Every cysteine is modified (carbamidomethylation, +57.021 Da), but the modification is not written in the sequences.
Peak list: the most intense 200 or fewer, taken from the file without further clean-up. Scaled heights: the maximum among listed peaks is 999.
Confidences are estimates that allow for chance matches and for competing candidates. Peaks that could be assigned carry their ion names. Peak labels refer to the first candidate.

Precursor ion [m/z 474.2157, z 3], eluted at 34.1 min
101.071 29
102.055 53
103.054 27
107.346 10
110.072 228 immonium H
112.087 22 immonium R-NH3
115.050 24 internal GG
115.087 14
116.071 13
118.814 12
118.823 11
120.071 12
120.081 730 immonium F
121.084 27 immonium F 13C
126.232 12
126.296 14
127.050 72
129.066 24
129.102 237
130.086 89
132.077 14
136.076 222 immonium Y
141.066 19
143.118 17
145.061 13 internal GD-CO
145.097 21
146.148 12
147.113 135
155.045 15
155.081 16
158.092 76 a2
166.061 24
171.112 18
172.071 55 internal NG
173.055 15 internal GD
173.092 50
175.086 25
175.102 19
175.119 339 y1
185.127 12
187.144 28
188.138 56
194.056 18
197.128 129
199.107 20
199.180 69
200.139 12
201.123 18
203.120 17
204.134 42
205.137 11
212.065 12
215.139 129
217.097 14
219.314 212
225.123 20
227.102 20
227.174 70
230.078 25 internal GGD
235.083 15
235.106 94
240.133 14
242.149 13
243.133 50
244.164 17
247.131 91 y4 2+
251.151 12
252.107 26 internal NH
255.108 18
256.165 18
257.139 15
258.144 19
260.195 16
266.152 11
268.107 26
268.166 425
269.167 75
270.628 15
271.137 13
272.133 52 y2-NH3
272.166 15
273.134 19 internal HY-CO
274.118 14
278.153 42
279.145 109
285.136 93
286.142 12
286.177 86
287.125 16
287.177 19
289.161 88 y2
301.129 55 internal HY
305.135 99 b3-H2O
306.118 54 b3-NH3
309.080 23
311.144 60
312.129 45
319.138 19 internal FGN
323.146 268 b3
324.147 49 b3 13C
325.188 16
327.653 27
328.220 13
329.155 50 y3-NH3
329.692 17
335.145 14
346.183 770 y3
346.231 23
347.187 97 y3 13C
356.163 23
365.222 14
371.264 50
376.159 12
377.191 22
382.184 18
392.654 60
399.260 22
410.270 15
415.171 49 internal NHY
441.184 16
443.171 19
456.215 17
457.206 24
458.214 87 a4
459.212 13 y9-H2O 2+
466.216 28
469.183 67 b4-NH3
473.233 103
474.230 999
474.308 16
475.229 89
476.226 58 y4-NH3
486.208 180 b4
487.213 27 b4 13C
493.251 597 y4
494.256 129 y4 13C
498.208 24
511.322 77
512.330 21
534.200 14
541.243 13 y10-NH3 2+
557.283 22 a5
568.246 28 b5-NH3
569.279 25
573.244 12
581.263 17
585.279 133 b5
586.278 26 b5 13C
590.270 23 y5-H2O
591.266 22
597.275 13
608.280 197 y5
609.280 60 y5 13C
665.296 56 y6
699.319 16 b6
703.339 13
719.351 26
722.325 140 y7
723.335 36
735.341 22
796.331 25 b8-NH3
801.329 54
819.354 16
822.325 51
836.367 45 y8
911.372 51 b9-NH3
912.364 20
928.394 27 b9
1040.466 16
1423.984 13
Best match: ANHYVNGGDFGNR [99%]
Formula: C60H85N21O20 | Theoretical neutral mass: 1419.6280 Da | Precursor mass error: -1.9 ppm | Intensity explained: 51% | Bond coverage: 10 of 12 | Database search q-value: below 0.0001 | Taxon: Drosophila melanogaster | Measured neutral mass: 1419.625 Da | Order not shown by the fragments: A1-H3

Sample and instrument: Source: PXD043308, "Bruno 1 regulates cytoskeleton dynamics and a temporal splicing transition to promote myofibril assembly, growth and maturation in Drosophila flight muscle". The origin of the sample is Drosophila melanogaster. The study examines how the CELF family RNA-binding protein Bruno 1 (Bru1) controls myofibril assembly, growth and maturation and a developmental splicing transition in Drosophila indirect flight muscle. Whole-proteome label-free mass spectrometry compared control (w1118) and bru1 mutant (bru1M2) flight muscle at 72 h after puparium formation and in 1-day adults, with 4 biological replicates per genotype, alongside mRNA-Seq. Experimental condition: material: flight muscle. Peptides were generated by digestion with trypsin. Fragmentation: HCD; instrument: Q Exactive HF.